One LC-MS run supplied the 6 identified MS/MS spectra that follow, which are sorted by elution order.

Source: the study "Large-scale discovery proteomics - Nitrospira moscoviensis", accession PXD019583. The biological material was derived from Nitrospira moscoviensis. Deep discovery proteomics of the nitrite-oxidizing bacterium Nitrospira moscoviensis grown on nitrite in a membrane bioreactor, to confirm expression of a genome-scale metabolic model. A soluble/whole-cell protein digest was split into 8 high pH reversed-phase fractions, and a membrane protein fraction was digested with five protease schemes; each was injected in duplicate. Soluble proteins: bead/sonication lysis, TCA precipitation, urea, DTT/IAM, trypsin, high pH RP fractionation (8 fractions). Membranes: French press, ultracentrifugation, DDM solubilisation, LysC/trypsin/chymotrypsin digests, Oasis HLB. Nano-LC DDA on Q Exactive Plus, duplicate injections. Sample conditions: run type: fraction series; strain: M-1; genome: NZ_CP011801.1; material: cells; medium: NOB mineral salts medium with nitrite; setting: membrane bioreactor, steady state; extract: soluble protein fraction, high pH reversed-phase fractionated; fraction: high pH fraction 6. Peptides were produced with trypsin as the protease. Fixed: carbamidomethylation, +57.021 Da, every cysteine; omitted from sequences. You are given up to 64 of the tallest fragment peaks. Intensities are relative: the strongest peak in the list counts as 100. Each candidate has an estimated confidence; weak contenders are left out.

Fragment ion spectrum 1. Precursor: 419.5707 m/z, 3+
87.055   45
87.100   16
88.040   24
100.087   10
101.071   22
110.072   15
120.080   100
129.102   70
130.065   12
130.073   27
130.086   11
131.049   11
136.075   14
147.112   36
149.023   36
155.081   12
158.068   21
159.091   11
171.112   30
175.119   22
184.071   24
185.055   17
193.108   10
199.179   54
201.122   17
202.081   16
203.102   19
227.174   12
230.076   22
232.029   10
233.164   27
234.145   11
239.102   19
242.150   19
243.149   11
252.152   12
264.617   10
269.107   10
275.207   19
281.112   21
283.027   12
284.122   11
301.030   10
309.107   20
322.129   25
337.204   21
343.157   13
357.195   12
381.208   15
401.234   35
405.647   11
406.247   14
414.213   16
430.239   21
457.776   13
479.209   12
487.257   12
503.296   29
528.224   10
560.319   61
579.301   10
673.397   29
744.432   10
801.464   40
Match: NDLLGALGPMKK
Est. probability: 0.99
Modifications: none; Monoisotopic mass: 1255.6958 Da; Precursor mass error: -4.4 ppm; Share of listed intensity explained: 41%; Bonds covered: 10 of 11; Source protein: Hemoglobin-like protein HbN (Modular protein) (Modular protein) (NITMOv2_4131, A0A0K2GHS1); Position in protein: 135-146; Species: Nitrospira moscoviensis
Ions assigned:
  87.055 a1
  88.040 imm D
  129.102 y1-H2O
  130.086 y1-NH3
  147.112 y1
  202.081 a2
  230.076 b2
  242.150 int LGA
  252.152 y4++
  275.207 y2
  337.204 y6++
  343.157 b3
  357.195 int PMK
  401.234 y8++
  406.247 y3
  414.213 int GPMK
  457.776 y9++
  503.296 y4
  560.319 y5
  673.397 y6
  744.432 y7
  801.464 y8

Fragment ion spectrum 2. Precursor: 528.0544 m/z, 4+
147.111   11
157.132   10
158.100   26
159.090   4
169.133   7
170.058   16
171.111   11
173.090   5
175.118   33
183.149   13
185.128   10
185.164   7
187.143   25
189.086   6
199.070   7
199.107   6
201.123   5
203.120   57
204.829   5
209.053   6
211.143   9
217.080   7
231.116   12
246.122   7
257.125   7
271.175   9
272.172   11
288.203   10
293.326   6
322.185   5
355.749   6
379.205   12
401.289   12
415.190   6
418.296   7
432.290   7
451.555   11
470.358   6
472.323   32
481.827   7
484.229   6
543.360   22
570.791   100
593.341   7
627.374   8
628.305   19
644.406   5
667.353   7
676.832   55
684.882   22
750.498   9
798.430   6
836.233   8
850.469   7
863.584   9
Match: AKRPILALVDTDGDTAAILR
Est. probability: 0.90
Modifications: none; Monoisotopic mass: 2108.1954 Da; Precursor mass error: -3.2 ppm; Share of listed intensity explained: 22%; Bonds covered: 9 of 19; Source protein: Uncharacterized protein (NITMOv2_3383, A0A0K2GFN5); Position in protein: 342-361; Species: Nitrospira moscoviensis
Ions assigned:
  175.118 y1
  271.175 y2-NH3
  288.203 y2
  401.289 y3
  432.290 b8++
  472.323 y4
  481.827 b9++
  543.360 y5
  627.374 y6-NH3
  644.406 y6
  750.498 b7
  863.584 b8

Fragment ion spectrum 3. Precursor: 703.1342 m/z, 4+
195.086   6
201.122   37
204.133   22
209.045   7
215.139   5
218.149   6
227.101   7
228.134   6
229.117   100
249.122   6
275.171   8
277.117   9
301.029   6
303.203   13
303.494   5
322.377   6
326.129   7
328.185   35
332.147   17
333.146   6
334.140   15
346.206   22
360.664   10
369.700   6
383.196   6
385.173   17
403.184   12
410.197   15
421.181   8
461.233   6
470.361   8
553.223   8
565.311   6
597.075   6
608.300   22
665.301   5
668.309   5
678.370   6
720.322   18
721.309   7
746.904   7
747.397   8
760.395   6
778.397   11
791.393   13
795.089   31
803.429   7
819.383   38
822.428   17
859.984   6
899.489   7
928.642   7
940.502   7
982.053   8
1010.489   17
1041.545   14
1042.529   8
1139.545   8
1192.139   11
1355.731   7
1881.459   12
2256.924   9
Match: VEVVPEGHMLLIHNIDRPGVIGMVGK
Est. probability: 0.90
Modifications: none; Monoisotopic mass: 2808.5143 Da; Precursor mass error: -2.3 ppm; Share of listed intensity explained: 39%; Bonds covered: 9 of 25; Source protein: D-3-phosphoglycerate dehydrogenase (serA, A0A0K2GHQ9); Position in protein: 450-475; Species: Nitrospira moscoviensis
Ions assigned:
  201.122 a2
  204.133 y2
  229.117 b2
  303.203 y3
  326.129 int GHM
  328.185 b3
  421.181 int PEGH
  665.301 int PEGHML
  678.370 y13++
  746.904 y14++
  795.089 y22+++
  859.984 y16++
  982.053 y18++
  1192.139 y22++
  1355.731 y13

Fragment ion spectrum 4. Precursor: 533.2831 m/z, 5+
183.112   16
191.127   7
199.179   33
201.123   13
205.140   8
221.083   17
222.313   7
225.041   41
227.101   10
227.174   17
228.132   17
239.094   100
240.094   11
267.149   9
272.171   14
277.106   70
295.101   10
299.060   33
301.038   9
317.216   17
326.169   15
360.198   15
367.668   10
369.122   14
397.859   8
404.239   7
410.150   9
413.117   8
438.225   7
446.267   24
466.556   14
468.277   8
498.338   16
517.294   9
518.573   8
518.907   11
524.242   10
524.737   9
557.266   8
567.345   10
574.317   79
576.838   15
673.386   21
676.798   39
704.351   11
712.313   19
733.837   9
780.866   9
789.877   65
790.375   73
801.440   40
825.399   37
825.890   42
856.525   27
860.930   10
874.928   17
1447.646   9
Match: ILTVEDHYAHGGLGDAVLGAVGAEGIK
Est. probability: 0.90
Modifications: none; Monoisotopic mass: 2661.3762 Da; Precursor mass error: +1.1 ppm; Share of listed intensity explained: 36%; Bonds covered: 9 of 26; Source protein: Transketolase (Tktl, A0A0K2GG43); Position in protein: 557-583; Species: Nitrospira moscoviensis
Ions assigned:
  199.179 a2
  227.174 b2
  228.132 int GGL
  317.216 y3
  517.294 y5
  574.317 y6
  673.386 y7
  780.866 b15-H2O++
  789.877 b15++
  790.375 b15++ isotope
  801.440 y9
  825.399 b16++
  874.928 b17++

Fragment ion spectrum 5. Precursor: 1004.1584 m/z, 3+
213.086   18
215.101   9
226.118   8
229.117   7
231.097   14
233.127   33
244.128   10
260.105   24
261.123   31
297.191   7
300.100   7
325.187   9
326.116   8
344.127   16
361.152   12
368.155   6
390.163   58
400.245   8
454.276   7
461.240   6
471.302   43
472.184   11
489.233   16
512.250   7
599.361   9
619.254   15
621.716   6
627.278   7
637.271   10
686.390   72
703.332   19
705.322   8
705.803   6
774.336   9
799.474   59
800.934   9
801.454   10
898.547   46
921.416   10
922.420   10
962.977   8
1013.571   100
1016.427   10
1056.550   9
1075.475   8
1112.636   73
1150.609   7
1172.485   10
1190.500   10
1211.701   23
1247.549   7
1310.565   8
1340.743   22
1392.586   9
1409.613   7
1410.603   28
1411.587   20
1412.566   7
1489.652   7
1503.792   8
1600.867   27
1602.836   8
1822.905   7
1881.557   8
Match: ETMQFFDKYGYPYEVVDVLSQPAKR
Est. probability: 0.99
Modifications: none; Monoisotopic mass: 3009.4582 Da; Precursor mass error: -1.6 ppm; Share of listed intensity explained: 82%; Bonds covered: 16 of 24; Source protein: Glutaredoxin (grxD, A0A0K2GHQ0); Position in protein: 36-60; Species: Nitrospira moscoviensis
Ions assigned:
  213.086 b2-H2O
  215.101 int VD
  226.118 int QP
  229.117 int EV
  231.097 b2
  233.127 int YP-CO
  244.128 int DK
  260.105 int MQ
  261.123 int YP
  297.191 int PAK
  344.127 b3-H2O
  361.152 int TMQ
  390.163 int PYE
  400.245 y7++
  454.276 y4-NH3
  471.302 y4
  472.184 b4-H2O
  489.233 int PYEV
  512.250 int KYGY
  599.361 y5
  619.254 b5-H2O
  637.271 b5
  686.390 y6
  703.332 int PYEVVD
  705.803 b11++
  799.474 y7
  800.934 y14++
  898.547 y8
  1013.571 y9
  1056.550 y18++
  1112.636 y10
  1172.485 b9-H2O
  1190.500 b9
  1211.701 y11
  1247.549 b10
  1340.743 y12
  1392.586 b11-H2O
  1410.603 b11
  1489.652 b12-H2O
  1503.792 y13
  1600.867 y14

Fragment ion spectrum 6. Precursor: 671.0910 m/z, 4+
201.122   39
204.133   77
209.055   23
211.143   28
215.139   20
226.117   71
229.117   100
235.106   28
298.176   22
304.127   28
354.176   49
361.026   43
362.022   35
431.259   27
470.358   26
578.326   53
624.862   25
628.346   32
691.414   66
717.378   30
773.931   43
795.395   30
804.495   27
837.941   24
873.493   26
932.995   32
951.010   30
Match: LDFSSMTPQQLADEGEKIIFGGIGK
Est. probability: 0.90
Modifications: none; Monoisotopic mass: 2680.3418 Da; Precursor mass error: -2.6 ppm; Share of listed intensity explained: 61%; Bonds covered: 9 of 24; Source protein: Putative dihem cytochrome c (NITMOv2_3642, A0A0K2GGR8); Position in protein: 130-154; Species: Nitrospira moscoviensis
Ions assigned:
  201.122 a2
  204.133 y2
  226.117 int PQ
  229.117 b2
  235.106 int FS
  354.176 int PQQ
  431.259 y5
  578.326 y6
  691.414 y7
  717.378 y14++
  773.931 y15++
  804.495 y8
  837.941 y16++